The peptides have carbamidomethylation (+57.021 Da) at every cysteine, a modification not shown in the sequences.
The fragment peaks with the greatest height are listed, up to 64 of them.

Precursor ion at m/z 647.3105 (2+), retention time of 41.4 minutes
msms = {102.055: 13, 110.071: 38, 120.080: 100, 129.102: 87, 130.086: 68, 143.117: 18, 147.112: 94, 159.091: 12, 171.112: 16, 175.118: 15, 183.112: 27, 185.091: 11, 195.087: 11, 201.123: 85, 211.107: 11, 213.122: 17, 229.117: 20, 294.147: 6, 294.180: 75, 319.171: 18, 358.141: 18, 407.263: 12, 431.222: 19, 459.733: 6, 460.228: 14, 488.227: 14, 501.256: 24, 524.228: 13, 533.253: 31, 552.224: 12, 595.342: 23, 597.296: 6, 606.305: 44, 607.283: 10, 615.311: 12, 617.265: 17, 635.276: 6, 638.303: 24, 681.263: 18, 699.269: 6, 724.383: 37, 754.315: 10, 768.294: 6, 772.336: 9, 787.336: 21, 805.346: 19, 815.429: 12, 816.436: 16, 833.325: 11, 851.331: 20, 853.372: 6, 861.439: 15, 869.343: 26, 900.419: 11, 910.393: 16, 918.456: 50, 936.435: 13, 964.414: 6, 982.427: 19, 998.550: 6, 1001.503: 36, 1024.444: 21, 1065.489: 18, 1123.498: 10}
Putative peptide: AVVNGGFQSDGSR [99%]
Modified residues: none
Molecular formula: C53H84N18O20
Calculated mass: 1292.6109 Da
Intensity explained: 16%
Protein's organism: Mytilus edulis
Neutral mass: 1292.606 Da
What each peak is: 175.118 -> y1, 319.171 -> y3, 853.372 -> y8, 910.393 -> y9, 1024.444 -> y10, 1123.498 -> y11, 171.112 -> b2, 143.117 -> a2, 638.303 -> p-H2O++, 120.080 -> imm(F)

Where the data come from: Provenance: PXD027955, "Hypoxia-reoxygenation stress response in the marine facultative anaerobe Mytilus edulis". The biological source of the sample is Mytilus edulis. Sample conditions: material: digestive gland mitochondria; extract: phosphoprotein enrichment; treatment: normoxic control. Digested with trypsin. Measurements were performed with Q Exactive as the instrument.